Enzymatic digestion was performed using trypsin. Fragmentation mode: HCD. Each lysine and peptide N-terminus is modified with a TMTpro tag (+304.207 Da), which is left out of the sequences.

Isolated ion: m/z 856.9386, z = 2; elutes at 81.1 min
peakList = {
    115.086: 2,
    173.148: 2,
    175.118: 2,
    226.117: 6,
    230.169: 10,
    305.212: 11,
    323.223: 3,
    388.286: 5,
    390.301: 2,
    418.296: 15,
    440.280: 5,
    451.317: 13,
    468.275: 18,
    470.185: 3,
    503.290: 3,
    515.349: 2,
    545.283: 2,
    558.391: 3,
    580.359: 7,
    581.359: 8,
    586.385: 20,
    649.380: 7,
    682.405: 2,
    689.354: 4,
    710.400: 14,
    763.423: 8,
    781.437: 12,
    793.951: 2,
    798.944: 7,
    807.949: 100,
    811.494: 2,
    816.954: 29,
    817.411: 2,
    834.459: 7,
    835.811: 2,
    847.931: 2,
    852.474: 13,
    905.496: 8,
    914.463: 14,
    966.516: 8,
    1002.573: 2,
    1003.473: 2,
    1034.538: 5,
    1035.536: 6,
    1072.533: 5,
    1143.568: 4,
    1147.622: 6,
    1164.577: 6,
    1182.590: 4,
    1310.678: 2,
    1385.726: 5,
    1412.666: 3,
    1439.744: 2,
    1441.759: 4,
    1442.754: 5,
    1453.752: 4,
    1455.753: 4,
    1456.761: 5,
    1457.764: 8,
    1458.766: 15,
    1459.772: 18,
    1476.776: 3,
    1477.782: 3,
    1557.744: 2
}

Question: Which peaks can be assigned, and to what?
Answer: 451.317 y(1) +K | 580.359 y(2) +E | 1003.473 y(6) | 468.275 b(1) +Y | 581.359 b(2) +L | 710.400 b(3) +E | 781.437 b(4) +A | 852.474 b(5) +A | 966.516 b(6) +N | 649.380 y(3)-H3PO4 | 905.496 y(6)-H3PO4 | 1034.538 y(7)-H3PO4 | 1147.622 y(8)-H3PO4 | 763.423 b(4)-H2O | 834.459 b(5)-H2O | 1035.536 b(7)-H3PO4 | 1164.577 b(8)-H3PO4 | 440.280 a(1) | 682.405 a(3) | 807.949 precursor-H3PO4++ | 847.931 precursor-H2O++ | 305.212 cleaved tag

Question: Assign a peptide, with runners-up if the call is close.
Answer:
1. YLEAANS[Phospho]EK 0.99